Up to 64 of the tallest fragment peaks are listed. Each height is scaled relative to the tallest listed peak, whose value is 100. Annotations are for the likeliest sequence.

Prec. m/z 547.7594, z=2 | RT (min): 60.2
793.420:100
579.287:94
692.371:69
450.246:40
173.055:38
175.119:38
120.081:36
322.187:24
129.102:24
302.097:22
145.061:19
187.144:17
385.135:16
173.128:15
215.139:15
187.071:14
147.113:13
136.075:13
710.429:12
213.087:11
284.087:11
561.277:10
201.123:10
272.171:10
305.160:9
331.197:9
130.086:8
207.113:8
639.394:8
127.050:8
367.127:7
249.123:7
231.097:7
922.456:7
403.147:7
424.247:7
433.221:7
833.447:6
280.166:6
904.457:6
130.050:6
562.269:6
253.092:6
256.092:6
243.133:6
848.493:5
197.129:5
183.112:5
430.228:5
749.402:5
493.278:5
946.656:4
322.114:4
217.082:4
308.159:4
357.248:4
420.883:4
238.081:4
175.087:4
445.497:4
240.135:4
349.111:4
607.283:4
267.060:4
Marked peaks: 175.119 [y1 +R]; 322.187 [y2 +F]; 450.246 [y3 +Q]; 579.287 [y4 +E]; 692.371 [y5 +L]; 793.420 [y6 +T]; 922.456 [y7 +E]; 173.055 [b2 +DG]; 302.097 [b3 +E]; 403.147 [b4 +T]; 305.160 [y2-NH3]; 433.221 [y3-NH3]; 561.277 [y4-H2O]; 904.457 [y7-H2O]; 284.087 [b3-H2O]; 385.135 [b4-H2O]; 145.061 [a2]; 187.071 [GE internal]; 187.144 [TL-CO internal]; 197.129 [TL-H2O internal]; 213.087 [ET-H2O internal]; 215.139 [TL internal]; 231.097 [ET internal]; 243.133 [LE internal]; 120.081 [Imm-F]
Proposed peptides:
#1 DGETLEQFR (confidence 99%)
PTMs: none; Molecular formula: C46H71N13O18; Error: +0.2 ppm; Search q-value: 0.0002; Measured neutral mass: 1093.504 Da; Order taken from the database: D1-G2

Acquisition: Protein digestion was performed with trypsin. Fragmentation by HCD; spectra measured on Q Exactive.